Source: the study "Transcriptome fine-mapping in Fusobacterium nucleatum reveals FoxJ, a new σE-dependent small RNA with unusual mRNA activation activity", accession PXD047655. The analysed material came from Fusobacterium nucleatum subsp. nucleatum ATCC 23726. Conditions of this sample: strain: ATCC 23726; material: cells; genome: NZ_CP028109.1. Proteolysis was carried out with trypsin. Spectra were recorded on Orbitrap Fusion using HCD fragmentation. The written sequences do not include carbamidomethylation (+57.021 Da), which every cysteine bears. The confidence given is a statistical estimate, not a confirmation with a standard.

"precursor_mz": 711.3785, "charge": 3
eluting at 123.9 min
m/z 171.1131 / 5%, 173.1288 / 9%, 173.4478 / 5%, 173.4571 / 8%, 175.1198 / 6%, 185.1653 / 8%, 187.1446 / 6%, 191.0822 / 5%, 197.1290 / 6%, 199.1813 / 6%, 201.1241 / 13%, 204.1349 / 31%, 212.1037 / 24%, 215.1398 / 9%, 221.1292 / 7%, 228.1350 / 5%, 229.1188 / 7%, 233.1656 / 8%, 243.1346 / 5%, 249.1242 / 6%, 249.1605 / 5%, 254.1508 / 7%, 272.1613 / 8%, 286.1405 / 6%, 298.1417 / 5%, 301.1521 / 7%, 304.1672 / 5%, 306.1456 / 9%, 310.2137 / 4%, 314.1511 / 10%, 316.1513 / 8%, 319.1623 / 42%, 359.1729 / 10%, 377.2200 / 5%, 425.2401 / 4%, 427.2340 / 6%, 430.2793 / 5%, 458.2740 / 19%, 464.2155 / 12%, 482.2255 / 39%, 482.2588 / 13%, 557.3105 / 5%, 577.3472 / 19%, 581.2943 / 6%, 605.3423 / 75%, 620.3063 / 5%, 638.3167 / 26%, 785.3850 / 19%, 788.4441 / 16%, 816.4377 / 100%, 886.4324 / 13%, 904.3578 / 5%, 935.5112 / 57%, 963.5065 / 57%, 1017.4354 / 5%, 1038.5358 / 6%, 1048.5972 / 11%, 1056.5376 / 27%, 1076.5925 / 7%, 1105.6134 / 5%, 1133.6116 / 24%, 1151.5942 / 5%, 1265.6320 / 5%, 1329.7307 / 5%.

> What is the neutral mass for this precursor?
2131.114 Da, calculated as (m/z − 1.00728) × 3.

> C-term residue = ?
Lysine (K)

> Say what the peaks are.
204.1349 is y2 +GK | 319.1623 is y3 +N[+0.9840] | 482.2255 is y4 +Y | 581.2943 is y5 +V | 638.3167 is y6 +G | 785.3850 is y7 +F | 886.4324 is y8 +T | 1056.5376 is y10 +GL | 458.2740 is b4 | 605.3423 is b5 +F | 816.4377 is b7 +PN | 963.5065 is b8 +F | 482.2588 is b8^2 | 1076.5925 is b9 +I | 1133.6116 is b10 +G | 301.1521 is y3-H2O | 464.2155 is y4-H2O | 1038.5358 is y10-H2O | 221.1292 is b4-NH3^2 | 1329.7307 is b12-H2O | 430.2793 is a4 | 577.3472 is a5 | 788.4441 is a7 | 935.5112 is a8 | 1048.5972 is a9 | 1105.6134 is a10 | 171.1131 is int(IG) | 187.1446 is int(TI-CO) | 197.1290 is int(TI-H2O) | 212.1037 is int(PN) | 215.1398 is int(TI) | 249.1242 is int(TF) | 254.1508 is int(GLT-H2O) | 272.1613 is int(GLT) | 304.1672 is int(FGV) | 306.1456 is int(TFG) | 359.1729 is int(FPN)

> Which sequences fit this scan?
RSTIFPNFIGLTFGVYN[+0.9840]GK
Certainty: 0.99

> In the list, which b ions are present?
b4, b5, b7, b8, b9 and b10.

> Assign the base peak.
The identity of the m/z 816.4377 peak is b7: the first 7 residues (RSTIFPN), charge 1+.

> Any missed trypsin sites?
Cleavage did not occur after R1; the total is 1.